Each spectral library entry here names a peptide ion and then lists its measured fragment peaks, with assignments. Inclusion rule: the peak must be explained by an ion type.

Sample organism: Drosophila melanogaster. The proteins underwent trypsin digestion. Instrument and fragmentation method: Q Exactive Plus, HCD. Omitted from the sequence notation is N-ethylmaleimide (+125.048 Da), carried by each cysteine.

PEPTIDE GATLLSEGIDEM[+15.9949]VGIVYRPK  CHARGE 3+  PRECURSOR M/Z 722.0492
187.144  485 = int(TL-CO) | 201.123  164 = int(LS) | 212.103  392 = b3-H2O | 215.139  280 = int(TL) | 230.114  577 = b3 | 244.166  195 = y2
315.203  172 = a4 | 325.187  433 = b4-H2O | 343.198  300 = b4 | 400.267  163 = y3 | 563.330  250 = y4 | 662.399  473 = y5
714.897  142 = y13-CH4SO++ | 746.896  371 = y13++ | 811.417  201 = y14++ | 822.935  285 = y15-CH4SO++ | 832.504  602 = y7 | 854.932  999 = y15++
879.473  292 = y16-CH4SO++ | 911.475  759 = y16++ | 931.575  226 = y8 | 968.018  166 = y17++ | 1322.679  206 = y11
Confidence: very strong